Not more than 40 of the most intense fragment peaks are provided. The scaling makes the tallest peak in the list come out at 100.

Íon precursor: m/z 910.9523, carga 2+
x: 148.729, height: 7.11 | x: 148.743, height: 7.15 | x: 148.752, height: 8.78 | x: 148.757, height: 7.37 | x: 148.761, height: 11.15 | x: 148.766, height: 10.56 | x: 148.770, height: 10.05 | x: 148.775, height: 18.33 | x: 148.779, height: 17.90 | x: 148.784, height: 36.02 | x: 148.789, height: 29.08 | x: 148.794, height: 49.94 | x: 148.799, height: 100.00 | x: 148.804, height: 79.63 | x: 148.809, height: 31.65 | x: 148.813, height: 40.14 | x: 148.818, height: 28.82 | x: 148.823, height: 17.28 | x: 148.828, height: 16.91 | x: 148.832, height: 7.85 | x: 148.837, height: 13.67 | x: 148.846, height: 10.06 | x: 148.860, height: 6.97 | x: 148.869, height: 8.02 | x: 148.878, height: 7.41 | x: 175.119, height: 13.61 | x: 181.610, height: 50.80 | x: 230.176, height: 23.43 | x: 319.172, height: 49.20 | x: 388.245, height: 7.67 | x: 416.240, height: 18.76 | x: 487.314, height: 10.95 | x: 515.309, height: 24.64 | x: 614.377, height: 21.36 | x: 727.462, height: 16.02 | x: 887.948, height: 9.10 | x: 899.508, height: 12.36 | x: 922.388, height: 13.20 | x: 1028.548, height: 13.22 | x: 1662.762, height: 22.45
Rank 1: (tmt)-GEVVLGDEFS(fo)PDGSR [85%]; none of these [15%]
Molecular formula: C75[13C]4H122N19[15N]O29
Theoretical neutral mass: 1819.8791 Da
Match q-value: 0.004
From protein: Phosphoribosylaminoimidazole-succinocarboxamide synthase (purC, P0A7D9)
Location: 185-199
Annotation: 319.172 (y3); 515.309 (b3); 614.377 (b4); 416.240 (b2); 727.462 (b5); 175.119 (y1); 1028.548 (b8); 922.388 (y8); 899.508 (b7); 487.314 (a3); 388.245 (a2)

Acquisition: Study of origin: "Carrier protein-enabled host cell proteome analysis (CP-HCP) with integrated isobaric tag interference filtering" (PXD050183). Sample from Escherichia coli. Sample details: strain: DH5-alpha; material: cell lysate digest; medium: LB broth. The digestion used trypsin. Instrument: Orbitrap Fusion (fragmentation by HCD).